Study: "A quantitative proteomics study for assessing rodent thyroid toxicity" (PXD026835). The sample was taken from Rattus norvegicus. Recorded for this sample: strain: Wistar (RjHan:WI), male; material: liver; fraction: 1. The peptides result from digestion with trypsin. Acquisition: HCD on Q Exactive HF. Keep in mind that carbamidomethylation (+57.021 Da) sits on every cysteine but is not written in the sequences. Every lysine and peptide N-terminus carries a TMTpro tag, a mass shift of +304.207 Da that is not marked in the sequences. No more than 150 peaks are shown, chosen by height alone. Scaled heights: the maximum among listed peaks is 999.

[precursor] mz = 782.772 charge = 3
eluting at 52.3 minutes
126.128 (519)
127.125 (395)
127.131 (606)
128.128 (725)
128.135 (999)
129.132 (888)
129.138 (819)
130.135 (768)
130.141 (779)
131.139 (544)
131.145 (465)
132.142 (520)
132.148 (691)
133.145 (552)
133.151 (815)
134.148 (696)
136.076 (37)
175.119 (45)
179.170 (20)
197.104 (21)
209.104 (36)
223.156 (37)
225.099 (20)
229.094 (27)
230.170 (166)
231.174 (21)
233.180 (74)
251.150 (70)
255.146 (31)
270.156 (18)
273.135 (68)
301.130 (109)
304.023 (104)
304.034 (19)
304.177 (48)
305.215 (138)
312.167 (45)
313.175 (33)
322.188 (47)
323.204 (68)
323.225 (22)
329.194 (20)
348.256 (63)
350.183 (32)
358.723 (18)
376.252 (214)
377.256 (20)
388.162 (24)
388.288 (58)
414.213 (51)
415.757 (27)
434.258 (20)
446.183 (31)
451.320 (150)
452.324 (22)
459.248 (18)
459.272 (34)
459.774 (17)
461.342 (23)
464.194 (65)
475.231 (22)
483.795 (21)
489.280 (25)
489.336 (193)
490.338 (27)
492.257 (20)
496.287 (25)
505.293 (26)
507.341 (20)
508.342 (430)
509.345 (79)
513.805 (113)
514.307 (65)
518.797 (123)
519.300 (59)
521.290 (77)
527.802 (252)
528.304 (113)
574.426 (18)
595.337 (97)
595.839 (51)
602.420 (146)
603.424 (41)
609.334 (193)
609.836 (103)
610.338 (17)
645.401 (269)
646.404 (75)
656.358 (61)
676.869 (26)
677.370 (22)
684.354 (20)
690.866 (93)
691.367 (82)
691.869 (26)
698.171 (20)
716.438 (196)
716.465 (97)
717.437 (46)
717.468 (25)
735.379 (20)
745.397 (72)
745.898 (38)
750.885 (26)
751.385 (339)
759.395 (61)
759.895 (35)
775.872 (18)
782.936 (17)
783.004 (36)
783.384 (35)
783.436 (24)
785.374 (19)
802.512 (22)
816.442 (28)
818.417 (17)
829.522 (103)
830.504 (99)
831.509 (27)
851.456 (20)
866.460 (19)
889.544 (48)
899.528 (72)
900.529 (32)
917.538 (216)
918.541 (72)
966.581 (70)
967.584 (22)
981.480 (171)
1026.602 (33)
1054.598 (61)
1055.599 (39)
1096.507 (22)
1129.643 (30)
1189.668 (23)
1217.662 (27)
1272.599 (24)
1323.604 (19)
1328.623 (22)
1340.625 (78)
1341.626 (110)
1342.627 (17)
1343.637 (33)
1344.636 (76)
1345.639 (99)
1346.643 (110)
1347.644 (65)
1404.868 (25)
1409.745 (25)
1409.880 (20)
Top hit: ALLNNSHYYHLAHGK, secure
Monoisotopic mass: 2345.2890 Da | Explained intensity: 83% | Cleavages seen: 14 of 14 | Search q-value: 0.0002 | Source protein: Dihydrolipoyl dehydrogenase, mitochondrial (Dld, Q6P6R2) | Position in protein: 90-104 | Protein's organism: Rattus norvegicus | Observed mass: 2345.294 Da | Residues the ladder does not order: none
Marked peaks:
* 451.320 = y1
* 508.342 = y2
* 645.401 = y3
* 323.204 = y3²⁺
* 716.438 = y4
* 358.723 = y4²⁺
* 829.522 = y5
* 966.581 = y6
* 483.795 = y6²⁺
* 1129.643 = y7
* 376.252 = b1
* 489.336 = b2
* 602.420 = b3
* 716.465 = b4
* 830.504 = b5
* 917.538 = b6
* 1054.598 = b7
* 527.802 = b7²⁺
* 1217.662 = b8
* 609.334 = b8²⁺
* 690.866 = b9²⁺
* 759.395 = b10²⁺
* 851.456 = b12²⁺
* 899.528 = b6-H2O
* 518.797 = b7-H2O²⁺
* 750.885 = b10-NH3²⁺
* 348.256 = a1
* 461.342 = a2
* 574.426 = a3
* 802.512 = a5
* 889.544 = a6
* 1026.602 = a7
* 1189.668 = a8
* 197.104 = SH-CO internal
* 209.104 = AH internal
* 223.156 = HL-CO internal
* 225.099 = SH internal
* 229.094 = NN internal
* 251.150 = HL internal
* 273.135 = HY-CO internal
* 301.130 = HY internal
* 322.188 = HLA internal
* 388.162 = SHY internal
* 414.213 = YHL internal
* 459.248 = HLAH internal
* 464.194 = HYY internal
* 136.076 = imm(Y)
* 305.215 = whole tag
* 126.128 = reporter
* 127.125 = reporter
* 127.131 = reporter
* 128.128 = reporter
* 128.135 = reporter
* 129.132 = reporter
* 129.138 = reporter
* 130.135 = reporter
* 130.141 = reporter
* 131.139 = reporter
* 131.145 = reporter
* 132.142 = reporter
* 132.148 = reporter
* 133.145 = reporter
* 133.151 = reporter
* 134.148 = reporter
* 377.256 = b1 iso1
* 452.324 = y1 iso1
* 490.338 = b2 iso1
* 509.345 = y2 iso1
* 519.300 = b7-H2O²⁺ iso1
* 528.304 = b7²⁺ iso1
* 603.424 = b3 iso1
* 609.836 = b8²⁺ iso1
* 610.338 = b8²⁺ iso2
* 646.404 = y3 iso1
* 691.367 = b9²⁺ iso1
* 691.869 = b9²⁺ iso2
* 717.437 = y4 iso1
* 717.468 = b4 iso1
* 759.895 = b10²⁺ iso1
* 831.509 = b5 iso1
* 900.529 = b6-H2O iso1
* 918.541 = b6 iso1
* 967.584 = y6 iso1
* 1055.599 = b7 iso1